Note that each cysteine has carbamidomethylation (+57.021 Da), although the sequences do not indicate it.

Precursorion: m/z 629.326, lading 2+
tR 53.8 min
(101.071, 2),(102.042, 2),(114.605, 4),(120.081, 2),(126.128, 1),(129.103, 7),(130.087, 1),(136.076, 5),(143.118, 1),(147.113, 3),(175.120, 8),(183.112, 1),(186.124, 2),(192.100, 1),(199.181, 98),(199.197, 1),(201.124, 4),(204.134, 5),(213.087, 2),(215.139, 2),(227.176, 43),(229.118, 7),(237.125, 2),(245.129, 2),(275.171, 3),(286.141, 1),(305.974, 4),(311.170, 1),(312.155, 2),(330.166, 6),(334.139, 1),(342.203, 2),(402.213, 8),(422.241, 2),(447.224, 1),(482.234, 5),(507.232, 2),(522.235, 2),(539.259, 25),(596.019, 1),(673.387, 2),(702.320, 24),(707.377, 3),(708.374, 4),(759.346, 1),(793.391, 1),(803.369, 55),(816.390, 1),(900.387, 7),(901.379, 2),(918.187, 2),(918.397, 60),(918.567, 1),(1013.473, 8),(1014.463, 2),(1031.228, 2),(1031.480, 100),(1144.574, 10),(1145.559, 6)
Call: IIIDTYGGYSR (0.99)
Modifications: none; Chemical formula: C57H88N14O18; Calculated mass: 1256.6401 Da; Bond coverage: 8 of 10; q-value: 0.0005; Protein: S-adenosylmethionine synthase (metK, Q18CL7); Location: 258-268; Precursor neutral mass: 1256.637 Da; Order not shown by the fragments: G8-S10
Annotation: y1 175.120; y4 482.234; y5 539.259; y6 702.320; y7 803.369; y8 918.397; y9 1031.480; y10 1144.574; b2 227.176; y2-NH3 245.129; y5-NH3 522.235; y8-H2O 900.387; y8-NH3 901.379; y9-H2O 1013.473; y9-NH3 1014.463; y9-H2O++ 507.232; a2 199.181; int. ID-CO 201.124; int. ID 229.118; int. IDT-H2O 312.155; int. IDT 330.166; int. IID 342.203; Y immonium 136.076

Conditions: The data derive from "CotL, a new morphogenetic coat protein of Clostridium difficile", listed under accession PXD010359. Source organism: Clostridioides difficile 630. Experimental condition: strain: 630; material: spores; extract: total spore proteins, urea 8 M. Enzyme: trypsin. Fragment spectra were generated by HCD and measured on Q Exactive HF.